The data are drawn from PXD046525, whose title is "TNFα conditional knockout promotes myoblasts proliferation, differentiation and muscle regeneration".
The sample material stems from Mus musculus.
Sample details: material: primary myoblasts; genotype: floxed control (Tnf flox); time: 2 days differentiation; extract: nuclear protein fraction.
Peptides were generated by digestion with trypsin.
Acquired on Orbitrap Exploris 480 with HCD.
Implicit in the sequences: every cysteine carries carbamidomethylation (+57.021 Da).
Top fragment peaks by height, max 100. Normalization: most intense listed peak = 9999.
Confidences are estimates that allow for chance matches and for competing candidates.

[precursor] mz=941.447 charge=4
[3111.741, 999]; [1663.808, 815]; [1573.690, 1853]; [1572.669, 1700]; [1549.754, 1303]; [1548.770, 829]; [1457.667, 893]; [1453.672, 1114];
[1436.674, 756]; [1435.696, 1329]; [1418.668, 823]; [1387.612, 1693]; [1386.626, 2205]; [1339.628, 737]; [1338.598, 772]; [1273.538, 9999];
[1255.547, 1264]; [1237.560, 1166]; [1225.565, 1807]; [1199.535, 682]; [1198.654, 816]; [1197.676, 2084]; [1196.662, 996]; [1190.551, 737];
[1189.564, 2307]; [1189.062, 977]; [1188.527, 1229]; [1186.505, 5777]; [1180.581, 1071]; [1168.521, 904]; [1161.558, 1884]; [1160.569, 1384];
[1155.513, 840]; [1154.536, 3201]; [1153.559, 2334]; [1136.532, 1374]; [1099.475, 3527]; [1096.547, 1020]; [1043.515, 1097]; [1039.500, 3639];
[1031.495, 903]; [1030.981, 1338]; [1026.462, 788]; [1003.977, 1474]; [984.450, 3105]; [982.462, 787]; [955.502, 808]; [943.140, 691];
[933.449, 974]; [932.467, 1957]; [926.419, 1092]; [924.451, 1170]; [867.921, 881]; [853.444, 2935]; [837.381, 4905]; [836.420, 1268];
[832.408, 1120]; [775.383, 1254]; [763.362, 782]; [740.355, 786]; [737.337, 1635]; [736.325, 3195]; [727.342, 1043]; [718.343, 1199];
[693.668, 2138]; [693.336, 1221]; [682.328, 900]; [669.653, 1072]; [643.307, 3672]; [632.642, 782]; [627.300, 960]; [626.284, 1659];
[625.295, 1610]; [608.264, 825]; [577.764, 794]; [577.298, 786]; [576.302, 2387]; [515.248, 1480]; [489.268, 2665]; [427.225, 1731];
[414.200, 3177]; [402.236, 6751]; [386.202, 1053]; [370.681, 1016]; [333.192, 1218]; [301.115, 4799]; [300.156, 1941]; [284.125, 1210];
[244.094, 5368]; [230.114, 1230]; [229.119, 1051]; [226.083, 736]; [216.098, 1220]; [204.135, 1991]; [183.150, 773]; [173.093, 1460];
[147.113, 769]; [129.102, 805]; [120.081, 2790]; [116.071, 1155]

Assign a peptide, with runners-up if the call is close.
NEGITQPLPDSPKPMGTDQAIDALSSDFTCSSPTGK, probability 99%

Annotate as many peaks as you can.
120.081 = immonium F, 129.102 = y1-H2O+, 147.113 = y1+, 204.135 = y2+, 216.098 = a2+, 226.083 = b2-H2O+, 229.119 = int. ID, 230.114 = int. TQ, 244.094 = b2+, 300.156 = int. EGI, 301.115 = b3+, 386.202 = a4+, 402.236 = y4+, 414.200 = b4+, 489.268 = y5+, 515.248 = b5+, 576.302 = y6+, 625.295 = b6-H2O+, 626.284 = b6-NH3+, 643.307 = b6+, 736.325 = y7+, 740.355 = b7+, 836.420 = b8-NH3+, 837.381 = y8+, 853.444 = b8+, 984.450 = y9+, 1003.977 = b19++, 1030.981 = b20-NH3++, 1039.500 = b20++, 1099.475 = y10+, 1153.559 = b22++, 1186.505 = y11+, 1273.538 = y12+, 1386.626 = y13+, 1457.667 = y14+

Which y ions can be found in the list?
y1, y2, y4, y5, y6, y7, y8, y9, y10, y11, y12, y13 and y14.

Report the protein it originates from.
Calpastatin (Cast, P51125), residues 293 to 328.

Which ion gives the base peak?
Identity of m/z 1273.538: y12+ - the last 12 residues (SSDFTCSSPTGK), charge 1+.